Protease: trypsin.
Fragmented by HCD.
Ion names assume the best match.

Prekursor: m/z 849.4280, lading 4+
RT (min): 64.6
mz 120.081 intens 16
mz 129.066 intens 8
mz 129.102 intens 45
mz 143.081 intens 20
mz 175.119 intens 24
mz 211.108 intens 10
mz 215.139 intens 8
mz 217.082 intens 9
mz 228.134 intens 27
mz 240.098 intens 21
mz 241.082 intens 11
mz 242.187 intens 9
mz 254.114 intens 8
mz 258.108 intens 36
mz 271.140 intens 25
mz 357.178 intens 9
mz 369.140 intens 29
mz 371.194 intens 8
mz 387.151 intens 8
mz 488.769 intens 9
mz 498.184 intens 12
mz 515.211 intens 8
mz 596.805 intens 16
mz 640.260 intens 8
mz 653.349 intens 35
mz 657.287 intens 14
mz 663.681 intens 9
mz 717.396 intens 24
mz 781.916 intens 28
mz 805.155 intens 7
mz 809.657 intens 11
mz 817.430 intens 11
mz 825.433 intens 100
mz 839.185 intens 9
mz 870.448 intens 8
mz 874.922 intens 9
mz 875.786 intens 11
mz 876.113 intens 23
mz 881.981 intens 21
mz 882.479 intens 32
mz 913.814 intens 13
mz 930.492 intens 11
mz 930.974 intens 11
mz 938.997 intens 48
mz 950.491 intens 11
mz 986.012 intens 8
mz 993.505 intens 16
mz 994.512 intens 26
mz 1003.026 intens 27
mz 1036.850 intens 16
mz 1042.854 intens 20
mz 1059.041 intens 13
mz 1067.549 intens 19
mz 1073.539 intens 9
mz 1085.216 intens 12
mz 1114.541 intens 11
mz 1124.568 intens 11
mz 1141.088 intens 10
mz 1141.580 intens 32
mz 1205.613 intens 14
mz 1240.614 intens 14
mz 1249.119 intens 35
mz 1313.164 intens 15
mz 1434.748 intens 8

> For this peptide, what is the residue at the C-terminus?
R, that is, arginine.

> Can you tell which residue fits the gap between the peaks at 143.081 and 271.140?
The spacing of 128.059 matches glutamine (Q), whose residue mass is 128.059.

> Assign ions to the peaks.
175.119  y1
488.769  y7(2+)
596.805  y9(2+)
653.349  y10(2+)
717.396  y11(2+)
781.916  y12(2+)
825.433  y13(2+)
881.981  y14(2+)
938.997  y15(2+)
1003.026  y16(2+)
1067.549  y17(2+)
1141.088  y18(2+)
1205.613  y19(2+)
1249.119  y20(2+)
1313.164  y21(2+)
875.786  y21(3+)
143.081  b1
271.140  b2
657.287  b5
1114.541  b9
930.492  y15-17(2+)
994.512  y16-17(2+)
1059.041  y17-17(2+)
1240.614  y20-17(2+)
254.114  b2-17
640.260  b5-17
217.082  int. SE
228.134  int. NL
240.098  int. QE-18
242.187  int. LK
258.108  int. QE
369.140  int. EQE-18
371.194  int. QEL
387.151  int. EQE
515.211  int. QEQE
120.081  Imm-F
876.113  y21(3+) 13C
882.479  y14(2+) 13C

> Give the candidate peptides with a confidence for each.
(carb)-VQEQELKSEFEQNLSEKLSEQELQFRR (confidence 0.99)